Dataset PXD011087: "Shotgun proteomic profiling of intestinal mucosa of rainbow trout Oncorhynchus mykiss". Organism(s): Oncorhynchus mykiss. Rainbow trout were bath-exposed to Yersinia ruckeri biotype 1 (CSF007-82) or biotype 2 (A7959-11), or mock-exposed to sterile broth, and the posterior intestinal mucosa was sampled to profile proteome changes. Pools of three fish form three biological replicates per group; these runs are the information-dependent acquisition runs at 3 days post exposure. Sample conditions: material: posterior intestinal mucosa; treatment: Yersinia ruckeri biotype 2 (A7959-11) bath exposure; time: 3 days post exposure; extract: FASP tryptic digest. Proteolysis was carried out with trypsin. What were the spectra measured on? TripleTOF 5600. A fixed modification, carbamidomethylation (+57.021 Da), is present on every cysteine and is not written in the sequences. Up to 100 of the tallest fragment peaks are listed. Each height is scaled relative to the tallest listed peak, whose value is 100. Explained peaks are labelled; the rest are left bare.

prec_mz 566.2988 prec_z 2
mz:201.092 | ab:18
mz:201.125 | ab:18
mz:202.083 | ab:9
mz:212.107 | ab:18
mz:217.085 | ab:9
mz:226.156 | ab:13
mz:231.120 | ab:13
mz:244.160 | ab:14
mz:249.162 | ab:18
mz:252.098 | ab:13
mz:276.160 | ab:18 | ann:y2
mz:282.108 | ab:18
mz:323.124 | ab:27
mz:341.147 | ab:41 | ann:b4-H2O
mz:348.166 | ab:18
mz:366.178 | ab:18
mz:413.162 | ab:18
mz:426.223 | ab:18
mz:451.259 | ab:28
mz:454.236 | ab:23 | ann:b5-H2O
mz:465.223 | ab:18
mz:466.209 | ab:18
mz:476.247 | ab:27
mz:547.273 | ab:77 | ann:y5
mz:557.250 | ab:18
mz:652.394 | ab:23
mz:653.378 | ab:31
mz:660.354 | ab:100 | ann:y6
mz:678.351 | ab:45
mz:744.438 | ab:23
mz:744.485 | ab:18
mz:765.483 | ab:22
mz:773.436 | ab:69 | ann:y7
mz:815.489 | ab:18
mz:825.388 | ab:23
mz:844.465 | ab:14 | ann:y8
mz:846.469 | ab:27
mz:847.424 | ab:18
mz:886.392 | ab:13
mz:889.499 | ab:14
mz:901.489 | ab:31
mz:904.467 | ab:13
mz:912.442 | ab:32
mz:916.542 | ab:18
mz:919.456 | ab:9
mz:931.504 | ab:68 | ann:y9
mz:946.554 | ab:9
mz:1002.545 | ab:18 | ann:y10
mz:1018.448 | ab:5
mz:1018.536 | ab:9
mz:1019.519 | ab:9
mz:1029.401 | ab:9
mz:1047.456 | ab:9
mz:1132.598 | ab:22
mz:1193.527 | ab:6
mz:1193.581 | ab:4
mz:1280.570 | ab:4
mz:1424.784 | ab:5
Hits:
- EASALIAEAEK (0.99)
Calculated mass: 1130.5819 Da
Bonds covered: 7 of 10
Stretches of unproven order: A7-A9, E10-K11